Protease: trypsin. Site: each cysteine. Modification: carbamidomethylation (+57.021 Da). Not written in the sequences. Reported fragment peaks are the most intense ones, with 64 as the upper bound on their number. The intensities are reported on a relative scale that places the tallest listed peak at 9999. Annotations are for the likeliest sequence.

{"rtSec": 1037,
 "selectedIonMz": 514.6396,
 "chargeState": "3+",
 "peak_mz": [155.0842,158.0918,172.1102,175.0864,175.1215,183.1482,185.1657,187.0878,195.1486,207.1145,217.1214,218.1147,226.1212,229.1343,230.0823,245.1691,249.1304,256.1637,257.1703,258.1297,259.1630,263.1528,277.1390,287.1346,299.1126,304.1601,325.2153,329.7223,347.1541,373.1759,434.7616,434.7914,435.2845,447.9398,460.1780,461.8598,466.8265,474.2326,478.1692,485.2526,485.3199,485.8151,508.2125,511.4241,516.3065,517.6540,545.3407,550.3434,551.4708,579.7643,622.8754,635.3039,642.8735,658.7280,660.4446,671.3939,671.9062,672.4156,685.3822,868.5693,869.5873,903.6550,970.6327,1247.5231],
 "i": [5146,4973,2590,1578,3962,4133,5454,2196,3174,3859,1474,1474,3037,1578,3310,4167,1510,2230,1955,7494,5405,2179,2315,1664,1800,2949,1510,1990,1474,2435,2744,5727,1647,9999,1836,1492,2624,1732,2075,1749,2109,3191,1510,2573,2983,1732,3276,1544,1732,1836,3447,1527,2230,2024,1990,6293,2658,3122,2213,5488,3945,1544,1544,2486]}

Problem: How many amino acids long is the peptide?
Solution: Peptide length = 14 residues.

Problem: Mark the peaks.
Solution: 447.94 y12 3+, 671.39 y12 2+, 434.79 y7 2+, 868.57 y7, 158.09 y1-NH3, 175.12 y1, 622.88 y11 2+, 545.34 y4, 226.12 internal PGA, 304.16 y2, 485.32 y8 2+, 329.72 y5 2+, 287.13 y2-NH3, 550.34 y9-NH3 2+

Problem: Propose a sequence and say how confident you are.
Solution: ISPGAFTPLLKLER (prob. 99%)